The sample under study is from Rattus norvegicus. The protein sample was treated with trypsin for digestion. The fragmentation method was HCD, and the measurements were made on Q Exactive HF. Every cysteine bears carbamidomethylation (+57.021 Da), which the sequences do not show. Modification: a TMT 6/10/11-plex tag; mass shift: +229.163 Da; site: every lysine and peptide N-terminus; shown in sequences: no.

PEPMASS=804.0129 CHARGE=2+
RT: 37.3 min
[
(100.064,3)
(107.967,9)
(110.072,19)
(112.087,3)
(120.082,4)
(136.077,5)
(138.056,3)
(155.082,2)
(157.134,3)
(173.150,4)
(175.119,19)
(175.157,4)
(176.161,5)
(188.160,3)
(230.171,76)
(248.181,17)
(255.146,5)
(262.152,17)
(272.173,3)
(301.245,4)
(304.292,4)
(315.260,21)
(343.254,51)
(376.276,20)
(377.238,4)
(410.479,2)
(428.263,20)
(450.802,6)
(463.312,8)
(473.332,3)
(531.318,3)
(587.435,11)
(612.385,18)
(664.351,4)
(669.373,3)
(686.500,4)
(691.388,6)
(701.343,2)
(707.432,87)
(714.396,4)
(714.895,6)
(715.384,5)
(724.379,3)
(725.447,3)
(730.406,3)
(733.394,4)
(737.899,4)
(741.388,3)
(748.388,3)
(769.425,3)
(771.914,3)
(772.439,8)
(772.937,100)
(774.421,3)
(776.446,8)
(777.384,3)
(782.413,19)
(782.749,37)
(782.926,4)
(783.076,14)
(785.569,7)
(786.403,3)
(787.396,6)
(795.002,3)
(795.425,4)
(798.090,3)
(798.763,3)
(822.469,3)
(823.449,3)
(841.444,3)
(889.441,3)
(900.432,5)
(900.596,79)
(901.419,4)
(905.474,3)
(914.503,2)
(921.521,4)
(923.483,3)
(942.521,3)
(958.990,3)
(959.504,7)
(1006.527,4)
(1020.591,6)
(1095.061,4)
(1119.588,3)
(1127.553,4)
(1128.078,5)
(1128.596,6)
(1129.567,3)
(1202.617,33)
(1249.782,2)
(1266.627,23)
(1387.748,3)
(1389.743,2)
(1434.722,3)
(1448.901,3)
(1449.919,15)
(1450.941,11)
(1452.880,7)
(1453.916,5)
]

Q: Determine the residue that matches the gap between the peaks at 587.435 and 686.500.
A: Gap: 99.065 | Match: valine (V) | Residue mass: 99.068

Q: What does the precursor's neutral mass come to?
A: First m/z − 1.00728, then × 2: 1606.011 Da.

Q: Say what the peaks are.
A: y1 +K = 376.28; y2 +S = 463.31; y4 +PF = 707.43; y5 +D = 822.47; y6 +V = 921.52; y7 +V = 1020.59; b1 +K = 587.44; b2 +V = 686.50; b3 +V = 785.57; b4 +D = 900.60; b4²⁺ = 450.80; parent-H2O²⁺ = 795.00; immonium F = 120.08; whole tag = 230.17

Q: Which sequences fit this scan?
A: KVVDPFSK [near certain, 99%]